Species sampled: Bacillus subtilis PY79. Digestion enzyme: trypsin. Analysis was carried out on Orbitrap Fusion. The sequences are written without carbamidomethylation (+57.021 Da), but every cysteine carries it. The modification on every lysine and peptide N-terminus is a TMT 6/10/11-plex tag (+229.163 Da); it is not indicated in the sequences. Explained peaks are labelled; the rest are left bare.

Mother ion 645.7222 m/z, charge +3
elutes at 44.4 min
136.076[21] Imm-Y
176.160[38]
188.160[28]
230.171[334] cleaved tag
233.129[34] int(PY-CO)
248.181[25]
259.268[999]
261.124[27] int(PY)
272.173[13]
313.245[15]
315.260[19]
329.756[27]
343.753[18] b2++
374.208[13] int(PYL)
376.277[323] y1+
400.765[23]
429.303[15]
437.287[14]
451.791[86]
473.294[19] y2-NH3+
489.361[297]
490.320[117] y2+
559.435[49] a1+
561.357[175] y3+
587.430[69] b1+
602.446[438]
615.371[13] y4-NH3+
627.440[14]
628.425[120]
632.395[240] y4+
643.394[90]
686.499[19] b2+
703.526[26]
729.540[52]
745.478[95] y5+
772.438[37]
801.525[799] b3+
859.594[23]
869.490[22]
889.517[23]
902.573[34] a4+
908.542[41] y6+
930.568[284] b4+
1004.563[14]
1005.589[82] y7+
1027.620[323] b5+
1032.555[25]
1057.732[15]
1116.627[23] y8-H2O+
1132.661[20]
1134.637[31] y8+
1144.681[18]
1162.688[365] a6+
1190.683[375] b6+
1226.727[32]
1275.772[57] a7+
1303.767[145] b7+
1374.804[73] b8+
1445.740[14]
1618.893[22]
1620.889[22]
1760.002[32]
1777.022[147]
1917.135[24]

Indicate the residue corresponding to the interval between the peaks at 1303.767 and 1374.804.
The distance between the peaks is 71.037, which fits the residue mass of alanine (A), 71.037.

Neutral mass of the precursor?
1934.145 Da, the result of (m/z minus 1.00728) times 3.

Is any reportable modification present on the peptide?
No modification to report.

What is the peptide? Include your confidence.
{"KVDEPYLAANK": 0.99}